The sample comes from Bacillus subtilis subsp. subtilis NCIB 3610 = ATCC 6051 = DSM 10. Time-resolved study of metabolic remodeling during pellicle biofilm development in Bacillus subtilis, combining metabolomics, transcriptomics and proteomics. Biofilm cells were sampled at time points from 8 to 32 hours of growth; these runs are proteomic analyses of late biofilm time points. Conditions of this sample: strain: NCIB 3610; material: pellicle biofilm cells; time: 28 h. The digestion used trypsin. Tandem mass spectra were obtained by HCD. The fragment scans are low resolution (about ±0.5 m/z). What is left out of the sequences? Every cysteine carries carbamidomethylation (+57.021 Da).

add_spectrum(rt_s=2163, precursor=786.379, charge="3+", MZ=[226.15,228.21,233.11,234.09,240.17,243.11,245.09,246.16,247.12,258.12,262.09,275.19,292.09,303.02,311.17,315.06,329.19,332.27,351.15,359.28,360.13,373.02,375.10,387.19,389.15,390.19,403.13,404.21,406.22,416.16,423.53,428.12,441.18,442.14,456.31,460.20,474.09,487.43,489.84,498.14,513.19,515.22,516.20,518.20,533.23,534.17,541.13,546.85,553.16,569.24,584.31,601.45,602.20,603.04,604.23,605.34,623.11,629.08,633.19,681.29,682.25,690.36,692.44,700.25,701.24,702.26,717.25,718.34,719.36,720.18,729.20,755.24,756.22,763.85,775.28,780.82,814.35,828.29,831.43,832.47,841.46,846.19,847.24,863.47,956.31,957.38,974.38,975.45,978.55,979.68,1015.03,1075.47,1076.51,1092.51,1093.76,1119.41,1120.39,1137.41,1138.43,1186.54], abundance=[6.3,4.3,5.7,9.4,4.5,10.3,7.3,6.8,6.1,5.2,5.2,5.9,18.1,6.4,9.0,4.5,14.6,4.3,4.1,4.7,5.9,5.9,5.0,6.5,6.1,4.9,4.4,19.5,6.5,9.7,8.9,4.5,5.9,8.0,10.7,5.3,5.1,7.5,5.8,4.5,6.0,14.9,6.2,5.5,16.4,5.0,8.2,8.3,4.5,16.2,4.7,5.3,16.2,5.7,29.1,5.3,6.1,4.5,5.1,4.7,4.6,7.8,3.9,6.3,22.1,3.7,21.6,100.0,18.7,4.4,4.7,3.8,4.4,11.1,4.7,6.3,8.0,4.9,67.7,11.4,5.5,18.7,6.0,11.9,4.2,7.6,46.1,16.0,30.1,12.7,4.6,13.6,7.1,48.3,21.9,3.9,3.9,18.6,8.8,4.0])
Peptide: KAEWSDEQYQNFINAETKR
Match confidence: very high, 99%
Modifications: none
Taxon: Bacillus subtilis
Observed mass: 2356.115 Da
Residues the ladder does not order: K1-E3, T17-R19
Annotation: 311.17 (b3-H2O), 329.19 (b3), 387.19 (y3-NH3), 404.21 (y3), 416.16 (y7++), 423.53 (b7++), 498.14 (b4-NH3), 515.22 (b4), 533.23 (y4), 534.17 (y4 isotope), 546.85 (y9++), 569.24 (b9++), 602.20 (b5), 603.04 (b5 isotope), 604.23 (y5), 605.34 (y5 isotope), 633.19 (b10++), 690.36 (b11++), 692.44 (y11++), 701.24 (y6-NH3), 702.26 (y6-NH3 isotope), 717.25 (b6), 718.34 (y6), 719.36 (y6 isotope), 763.85 (b12++), 814.35 (y7-NH3), 828.29 (b7-H2O), 831.43 (y7), 832.47 (y7 isotope), 846.19 (b7), 847.24 (b7 isotope), 956.31 (b8-H2O), 957.38 (b8-NH3), 974.38 (b8), 975.45 (b8 isotope), 978.55 (y8), 979.68 (y8 isotope), 1015.03 (y16++), 1075.47 (y9-NH3), 1076.51 (y9-NH3 isotope), 1092.51 (y9), 1119.41 (b9-H2O), 1137.41 (b9), 1138.43 (b9 isotope)